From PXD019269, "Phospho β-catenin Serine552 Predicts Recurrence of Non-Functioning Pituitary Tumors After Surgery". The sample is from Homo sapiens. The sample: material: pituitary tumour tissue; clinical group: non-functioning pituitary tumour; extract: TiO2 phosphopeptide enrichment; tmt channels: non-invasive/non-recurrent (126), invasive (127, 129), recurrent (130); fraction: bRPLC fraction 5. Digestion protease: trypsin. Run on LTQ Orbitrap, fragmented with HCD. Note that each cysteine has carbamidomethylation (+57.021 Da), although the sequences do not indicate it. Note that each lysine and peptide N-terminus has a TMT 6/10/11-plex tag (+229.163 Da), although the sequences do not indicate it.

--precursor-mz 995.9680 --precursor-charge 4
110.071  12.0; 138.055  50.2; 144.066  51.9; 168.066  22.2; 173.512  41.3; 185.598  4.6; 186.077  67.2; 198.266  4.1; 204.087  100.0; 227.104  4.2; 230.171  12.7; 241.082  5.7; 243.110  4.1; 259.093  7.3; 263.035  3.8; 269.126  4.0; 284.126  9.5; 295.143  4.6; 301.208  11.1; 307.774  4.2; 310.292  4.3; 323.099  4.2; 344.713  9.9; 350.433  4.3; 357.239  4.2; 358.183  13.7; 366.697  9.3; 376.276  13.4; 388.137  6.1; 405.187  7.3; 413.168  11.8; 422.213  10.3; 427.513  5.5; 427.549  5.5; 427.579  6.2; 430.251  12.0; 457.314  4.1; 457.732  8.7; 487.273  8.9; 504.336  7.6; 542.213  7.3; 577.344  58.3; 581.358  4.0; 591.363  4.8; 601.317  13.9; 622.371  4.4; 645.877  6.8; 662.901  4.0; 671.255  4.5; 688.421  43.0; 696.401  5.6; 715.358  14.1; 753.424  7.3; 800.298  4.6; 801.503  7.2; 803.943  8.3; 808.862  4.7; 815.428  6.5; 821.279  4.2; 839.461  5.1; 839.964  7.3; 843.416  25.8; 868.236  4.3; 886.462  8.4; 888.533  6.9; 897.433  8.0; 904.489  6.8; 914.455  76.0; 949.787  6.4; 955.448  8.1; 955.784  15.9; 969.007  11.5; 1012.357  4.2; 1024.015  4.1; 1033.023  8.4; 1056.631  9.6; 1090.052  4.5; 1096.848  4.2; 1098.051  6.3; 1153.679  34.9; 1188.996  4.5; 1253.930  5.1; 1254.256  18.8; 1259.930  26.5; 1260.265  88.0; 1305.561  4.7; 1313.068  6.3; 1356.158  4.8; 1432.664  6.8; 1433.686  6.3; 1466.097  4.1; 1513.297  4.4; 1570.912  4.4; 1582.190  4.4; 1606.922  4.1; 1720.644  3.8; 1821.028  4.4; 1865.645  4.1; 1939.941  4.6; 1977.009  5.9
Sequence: AEGNNQAPGEEEEEEEEATNTHPPASLPSQK plus O-linked sugar of composition HexNAc1 (+203.079 Da), site not determined
Match probability: 90%
Precursor neutral mass: 3979.843 Da
Assigned peaks:
imm H	110.071
HexNAc fragment	138.055
HexNAc fragment	144.066
HexNAc-2H2O	168.066
HexNAc-H2O	186.077
HexNAc	204.087
whole tag	230.171
internal EE-H2O	241.082
internal NQ	243.110
internal EE	259.093
internal PGE	284.126
b_1	301.208
y_4++	344.713
y_1	376.276
internal EEE	388.137
internal PGEE	413.168
b_2	430.251
b_3	487.273
y_2	504.336
internal PGEEE	542.213
y_9++	577.344
y_3	591.363
b_4	601.317
y_10++	645.877
internal PGEEEE	671.255
y_4	688.421
y_11++	696.401
b_5	715.358
y_12++	753.424
y_5	801.503
y_13++	803.943
a_6	815.428
y_14++	839.461
y_14++ isotope	839.964
b_6	843.416
a_7	886.462
y_6	888.533
b_7-NH3	897.433
b_7	914.455
y_24+++	955.448
y_24+++ isotope	955.784
y_17-H2O++	1024.015
y_17++	1033.023
y_8	1056.631
y_9	1153.679
Y0+++	1259.930
Y0+++ isotope	1260.265
b_22++	1313.068
y_24++	1432.664